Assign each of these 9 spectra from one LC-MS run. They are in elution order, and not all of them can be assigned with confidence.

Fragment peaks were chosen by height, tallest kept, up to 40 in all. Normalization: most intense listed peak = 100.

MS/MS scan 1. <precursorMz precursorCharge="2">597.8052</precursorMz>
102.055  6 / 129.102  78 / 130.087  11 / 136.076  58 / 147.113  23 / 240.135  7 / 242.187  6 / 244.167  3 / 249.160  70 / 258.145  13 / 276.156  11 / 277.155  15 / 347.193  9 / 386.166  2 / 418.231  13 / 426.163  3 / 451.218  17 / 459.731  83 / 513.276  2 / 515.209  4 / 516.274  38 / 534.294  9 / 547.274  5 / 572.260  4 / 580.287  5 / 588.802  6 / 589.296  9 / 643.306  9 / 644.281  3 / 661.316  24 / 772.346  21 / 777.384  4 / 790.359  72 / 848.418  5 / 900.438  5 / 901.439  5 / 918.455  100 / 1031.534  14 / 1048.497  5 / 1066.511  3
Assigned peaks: 147.113 -> y1 +K; 276.156 -> y2 +E; 347.193 -> y3 +A; 418.231 -> y4 +A; 547.274 -> y5 +E; 661.316 -> y6 +N; 790.359 -> y7 +E; 918.455 -> y8 +K; 459.731 -> y8^2; 1031.534 -> y9 +L; 516.274 -> y9^2; 277.155 -> b2 +YL; 534.294 -> b4 +KE; 777.384 -> b6 +NE; 848.418 -> b7 +A; 1048.497 -> b9 +AE; 129.102 -> y1-H2O; 130.087 -> y1-NH3; 258.145 -> y2-H2O; 643.306 -> y6-H2O; 772.346 -> y7-H2O; 900.438 -> y8-H2O; 901.439 -> b8-H2O; 249.160 -> a2; 588.802 -> precursor-H2O^2; 589.296 -> precursor-NH3^2; 242.187 -> internal LK; 386.166 -> internal NEAA; 102.055 -> immonium E; 136.076 -> immonium Y
Interpretation: YLKENEAAEK
Chance of being right: 99%
Formula: C52H83N13O19 | Backbone bonds with an ion: 9 of 9 | Source protein: 3-isopropylmalate dehydrogenase (leuB, Q6LZT4) | Order not shown by the fragments: none

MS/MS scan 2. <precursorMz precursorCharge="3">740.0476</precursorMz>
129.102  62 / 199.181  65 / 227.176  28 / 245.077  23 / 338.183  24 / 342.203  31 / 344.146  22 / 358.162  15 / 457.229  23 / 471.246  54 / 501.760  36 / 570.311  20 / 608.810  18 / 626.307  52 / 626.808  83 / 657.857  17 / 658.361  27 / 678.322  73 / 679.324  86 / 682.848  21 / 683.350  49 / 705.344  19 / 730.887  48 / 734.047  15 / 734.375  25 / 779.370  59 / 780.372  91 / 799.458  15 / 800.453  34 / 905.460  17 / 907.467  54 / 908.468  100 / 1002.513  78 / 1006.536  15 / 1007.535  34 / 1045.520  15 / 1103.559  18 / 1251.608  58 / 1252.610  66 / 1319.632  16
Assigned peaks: 705.344 -> y6; 905.460 -> y8 +SI; 1002.513 -> y9 +P; 501.760 -> y9^2; 1103.559 -> y10 +T; 1319.632 -> y12 +SE; 1045.520 -> y19^2; 608.810 -> b11^2; 129.102 -> y1-H2O; 734.047 -> precursor-H2O^3; 734.375 -> precursor-NH3^3
Interpretation: KNNVSEKVSETPSILDNSEK
Chance of being right: 90%
Formula: C92H156N26O37 | Backbone bonds with an ion: 6 of 19 | Source protein: Type II secretion system protein putative subunit 1 (MMP0040, Q6M177) | Order not shown by the fragments: N2-V8, S9-E10, S13-I14, L15-K20
Probable co-eluting peptide: IIDEVKTPQDRY, 2+, precursor 738.89. Ions: 227.176 -> b2; 338.183 -> y2; 342.203 -> b3; 471.246 -> b4; 570.311 -> b5; 678.322 -> y5; 779.370 -> y6; 799.458 -> b7; 907.467 -> y7; 1006.536 -> y8

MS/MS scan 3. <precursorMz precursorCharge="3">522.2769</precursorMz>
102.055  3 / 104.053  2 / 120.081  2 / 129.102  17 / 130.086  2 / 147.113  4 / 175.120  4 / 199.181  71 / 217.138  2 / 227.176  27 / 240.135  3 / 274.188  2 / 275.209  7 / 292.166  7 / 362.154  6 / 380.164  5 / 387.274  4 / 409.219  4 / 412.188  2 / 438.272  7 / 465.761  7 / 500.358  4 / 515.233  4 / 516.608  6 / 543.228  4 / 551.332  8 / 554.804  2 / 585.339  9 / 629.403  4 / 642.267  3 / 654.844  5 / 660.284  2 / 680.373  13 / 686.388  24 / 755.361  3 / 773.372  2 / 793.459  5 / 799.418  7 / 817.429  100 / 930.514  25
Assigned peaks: 175.120 -> y1 +R; 274.188 -> y2 +V; 387.274 -> y3 +I; 500.358 -> y4 +L; 629.403 -> y5 +E; 102.055 -> immonium E
Interpretation: NALHNEEQELIVR
Chance of being right: 90%
Formula: C66H109N21O23 | Backbone bonds with an ion: 5 of 12 | Source protein: UPF0147 protein MMP1188 (MMP1188, Q6LY05) | Order not shown by the fragments: N1-Q8
Probable co-eluting peptide: IIMTFYKK, 2+, precursor 522.30. Ions: 147.113 -> y1; 227.176 -> b2; 275.209 -> y2; 438.272 -> y3; 585.339 -> y4; 686.388 -> y5; 817.429 -> y6; 930.514 -> y7

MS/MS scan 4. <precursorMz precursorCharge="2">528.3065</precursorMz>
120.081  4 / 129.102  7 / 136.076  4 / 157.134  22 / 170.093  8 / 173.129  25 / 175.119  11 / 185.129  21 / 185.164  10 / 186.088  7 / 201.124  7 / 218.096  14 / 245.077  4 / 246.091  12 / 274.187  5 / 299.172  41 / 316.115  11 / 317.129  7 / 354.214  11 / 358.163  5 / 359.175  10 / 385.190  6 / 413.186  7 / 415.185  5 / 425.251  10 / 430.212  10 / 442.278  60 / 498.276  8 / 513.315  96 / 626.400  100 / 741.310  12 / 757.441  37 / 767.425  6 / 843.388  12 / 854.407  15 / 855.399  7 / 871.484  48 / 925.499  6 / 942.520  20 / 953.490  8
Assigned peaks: 175.119 -> y1 +R; 274.187 -> y2 +V; 442.278 -> y4 +PA; 513.315 -> y5 +A; 626.400 -> y6 +L; 757.441 -> y7 +M; 871.484 -> y8 +N; 942.520 -> y9 +A; 185.129 -> b2 +LA; 299.172 -> b3 +N; 430.212 -> b4 +M; 425.251 -> y4-NH3; 925.499 -> y9-NH3; 413.186 -> b4-NH3; 157.134 -> a2; 186.088 -> internal AN; 218.096 -> internal NM-CO; 246.091 -> internal NM; 317.129 -> internal ANM; 359.175 -> internal NML
Interpretation: LANMLAPAVR
Chance of being right: 99%
Formula: C46H82N14O12S | Backbone bonds with an ion: 8 of 9 | Source protein: Acetyl-CoA decarbonylase/synthase complex subunit gamma (cdh, Q6LYL1) | Order not shown by the fragments: P7-A8

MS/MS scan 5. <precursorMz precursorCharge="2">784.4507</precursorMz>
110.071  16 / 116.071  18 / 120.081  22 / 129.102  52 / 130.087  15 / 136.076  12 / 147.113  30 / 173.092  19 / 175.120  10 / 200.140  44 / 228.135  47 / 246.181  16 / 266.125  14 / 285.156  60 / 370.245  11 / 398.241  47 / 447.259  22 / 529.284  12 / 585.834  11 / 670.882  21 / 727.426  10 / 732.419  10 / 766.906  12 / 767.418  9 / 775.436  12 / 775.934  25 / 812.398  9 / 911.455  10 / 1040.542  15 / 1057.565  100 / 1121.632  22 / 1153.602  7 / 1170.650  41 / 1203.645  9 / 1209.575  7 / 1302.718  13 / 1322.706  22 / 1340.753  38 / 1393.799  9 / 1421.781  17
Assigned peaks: 147.113 -> y1 +K; 246.181 -> y2 +V; 447.259 -> y4 +SN; 1057.565 -> y9; 529.284 -> y9^2; 1170.650 -> y10 +I; 585.834 -> y10^2; 1340.753 -> y12 +GI; 670.882 -> y12^2; 727.426 -> y13^2 +L; 228.135 -> b2 +NL; 285.156 -> b3 +G; 398.241 -> b4 +I; 1121.632 -> b10; 1322.706 -> b12 +SN; 1421.781 -> b13 +V; 129.102 -> y1-H2O; 130.087 -> y1-NH3; 1040.542 -> y9-NH3; 200.140 -> a2; 370.245 -> a4; 775.436 -> precursor-H2O^2; 775.934 -> precursor-NH3^2
Interpretation: NLGIIPIREDSNVK
Chance of being right: 99%
Formula: C68H118N20O22 | Backbone bonds with an ion: 8 of 13 | Source protein: 2-phospho-L-lactate guanylyltransferase (cofC, Q6M101) | Order not shown by the fragments: P6-D10, S11-N12

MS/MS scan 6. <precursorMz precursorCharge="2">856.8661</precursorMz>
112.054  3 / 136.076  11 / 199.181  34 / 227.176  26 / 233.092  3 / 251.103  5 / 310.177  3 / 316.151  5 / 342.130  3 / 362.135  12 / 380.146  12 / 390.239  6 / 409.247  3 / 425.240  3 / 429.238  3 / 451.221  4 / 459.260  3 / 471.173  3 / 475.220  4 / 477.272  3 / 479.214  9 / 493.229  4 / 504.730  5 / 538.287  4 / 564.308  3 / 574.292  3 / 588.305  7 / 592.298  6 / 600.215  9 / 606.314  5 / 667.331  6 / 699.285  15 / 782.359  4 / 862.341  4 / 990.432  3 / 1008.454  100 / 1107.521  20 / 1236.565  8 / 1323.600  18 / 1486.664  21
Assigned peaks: 479.214 -> y7^2; 136.076 -> immonium Y
Interpretation: (pyro)-QMQEQQMQYEMQK
Chance of being right: 60%
Probable co-eluting peptide: IIYSEVPEDEEVYK, 2+, precursor 856.92. Ions: 227.176 -> b2; 310.177 -> y2; 390.239 -> b3; 409.247 -> y3; 477.272 -> b4; 538.287 -> y4; 606.314 -> b5; 667.331 -> y5; 782.359 -> y6; 1008.454 -> y8; 1107.521 -> y9; 1236.565 -> y10; 1323.600 -> y11; 1486.664 -> y12

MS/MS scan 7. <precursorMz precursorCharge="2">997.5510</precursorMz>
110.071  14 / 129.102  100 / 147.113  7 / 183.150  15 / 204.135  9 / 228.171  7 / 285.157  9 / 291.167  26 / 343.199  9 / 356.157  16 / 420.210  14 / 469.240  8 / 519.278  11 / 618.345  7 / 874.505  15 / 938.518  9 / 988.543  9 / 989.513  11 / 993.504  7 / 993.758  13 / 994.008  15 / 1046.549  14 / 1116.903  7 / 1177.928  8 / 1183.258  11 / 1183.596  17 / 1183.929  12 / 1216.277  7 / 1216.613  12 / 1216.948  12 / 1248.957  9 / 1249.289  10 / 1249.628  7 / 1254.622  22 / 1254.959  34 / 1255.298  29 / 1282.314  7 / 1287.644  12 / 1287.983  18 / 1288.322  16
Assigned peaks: 356.157 -> y3 +HAE; 469.240 -> y4 +L; 938.518 -> y9; 988.543 -> precursor-H2O^2; 110.071 -> immonium H
Interpretation: EGTIKEGELVGTIVVLHAE
Chance of being right: 60%

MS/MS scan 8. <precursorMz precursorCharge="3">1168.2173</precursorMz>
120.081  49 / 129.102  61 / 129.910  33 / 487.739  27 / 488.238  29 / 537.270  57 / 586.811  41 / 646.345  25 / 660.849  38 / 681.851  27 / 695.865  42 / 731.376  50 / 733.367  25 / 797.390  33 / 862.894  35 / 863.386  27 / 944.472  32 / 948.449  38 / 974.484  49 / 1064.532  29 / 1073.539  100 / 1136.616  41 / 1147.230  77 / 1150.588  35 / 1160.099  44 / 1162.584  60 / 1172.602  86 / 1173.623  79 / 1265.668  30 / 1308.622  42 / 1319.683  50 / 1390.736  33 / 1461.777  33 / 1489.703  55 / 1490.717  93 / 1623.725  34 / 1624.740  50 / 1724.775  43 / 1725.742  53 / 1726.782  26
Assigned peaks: 797.390 -> y6; 944.472 -> y7 +F; 1308.622 -> y10 +SNY; 1623.725 -> y13 +GEE; 1724.775 -> y14 +T; 862.894 -> y14^2; 974.484 -> b9; 487.739 -> b9^2; 1073.539 -> b10 +V; 537.270 -> b10^2; 1172.602 -> b11 +V; 586.811 -> b11^2; 1319.683 -> b12 +F; 1390.736 -> b13 +A; 695.865 -> b13^2; 1461.777 -> b14 +A; 731.376 -> b14^2; 129.102 -> y1-H2O; 120.081 -> immonium F; 488.238 -> b9^2+i; 1624.740 -> y13+i
Interpretation: VRGEGEQFAVVFAAM(ox)GITGEESNYFMDEFKK
Chance of being right: 90%
Formula: C156H232N38O50S2 | Backbone bonds with an ion: 11 of 30 | Source protein: A-type ATP synthase subunit B (atpB, Q6LYE6) | Order not shown by the fragments: V1-A9, M15-I17, G19-E21, S22-Y24, M26-K31

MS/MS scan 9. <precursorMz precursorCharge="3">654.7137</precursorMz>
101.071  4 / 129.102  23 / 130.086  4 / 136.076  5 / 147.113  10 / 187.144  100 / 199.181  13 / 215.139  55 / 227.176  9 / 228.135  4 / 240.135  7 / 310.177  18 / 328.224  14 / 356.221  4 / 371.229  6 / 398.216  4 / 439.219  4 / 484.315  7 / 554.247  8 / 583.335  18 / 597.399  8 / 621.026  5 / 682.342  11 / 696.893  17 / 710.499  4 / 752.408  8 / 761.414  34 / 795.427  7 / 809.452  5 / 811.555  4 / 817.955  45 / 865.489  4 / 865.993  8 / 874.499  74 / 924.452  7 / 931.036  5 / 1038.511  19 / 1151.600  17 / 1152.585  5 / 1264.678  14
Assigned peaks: 147.113 -> y1 +K; 310.177 -> y2 +Y; 439.219 -> y3 +E; 554.247 -> y4 +D; 682.342 -> y5 +K; 795.427 -> y6 +L; 398.216 -> y6^2; 1038.511 -> y8 +NE; 1151.600 -> y9 +I; 1264.678 -> y10 +L; 696.893 -> y11^2 +K; 761.414 -> y12^2 +E; 817.955 -> y13^2 +I; 874.499 -> y14^2 +L; 583.335 -> y14^3; 931.036 -> y15^2 +L; 621.026 -> y15^3; 215.139 -> b2 +TL; 328.224 -> b3 +L; 129.102 -> y1-H2O; 130.086 -> y1-NH3; 752.408 -> y12-H2O^2; 865.489 -> y14-H2O^2; 187.144 -> a2; 199.181 -> internal LL-CO; 227.176 -> internal LL; 228.135 -> internal IN; 356.221 -> internal LIE; 371.229 -> internal IEK; 484.315 -> internal LIEK; 136.076 -> immonium Y; 865.993 -> y14-H2O^2+i
Interpretation: TLLIEKLINELKDEYK
Chance of being right: 99%
Formula: C90H152N20O28 | Backbone bonds with an ion: 14 of 15 | Source protein: ATP/GTP-binding site motif A (P-loop):HypB/UreG, nucleotide-binding:Hydrogenase accessory protein HypB (MMP1520, Q6LX33) | Order not shown by the fragments: N9-E10

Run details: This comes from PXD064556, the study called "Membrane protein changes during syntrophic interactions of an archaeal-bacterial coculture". Organisms in this study: Nitratidesulfovibrio vulgaris str. Hildenborough and Methanococcus maripaludis S2. Sample details: treatment: monoculture; material: whole cells; medium: CCMA medium, anaerobic, 37 °C; time: stationary phase. The proteins had been digested by trypsin. Tandem mass spectra were obtained on Orbitrap Exploris 480 by means of HCD fragmentation.